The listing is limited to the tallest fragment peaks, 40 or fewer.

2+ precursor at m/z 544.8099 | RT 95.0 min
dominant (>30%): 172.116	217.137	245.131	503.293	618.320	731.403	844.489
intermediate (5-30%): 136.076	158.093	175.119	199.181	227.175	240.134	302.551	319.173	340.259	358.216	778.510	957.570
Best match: MLLLDALSGR 0.99
Formula: C47H85N13O14S
Mass error: -0.7 ppm
Protein: Adenylyltransferase and sulfurtransferase MOCS3 (MOCS3, A0A151U286)
Position in protein: 217-226
Stretches of unproven order: A6-L7, S8-G9
Interpreted peaks: 158.093 (y1-NH3+); 175.119 (y1+); 199.181 (int LL-CO); 217.137 (a2+); 227.175 (int LL); 245.131 (b2+); 319.173 (y3+); 340.259 (int LLL); 358.216 (b3+); 503.293 (y5+); 618.320 (y6+); 731.403 (y7+); 844.489 (y8+); 957.570 (y9+)

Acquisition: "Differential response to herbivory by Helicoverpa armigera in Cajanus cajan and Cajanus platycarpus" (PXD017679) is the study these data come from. Source organism: Cajanus cajan. Experimental condition: material: leaf. The digest was prepared with trypsin. Which instrument? Q Exactive HF.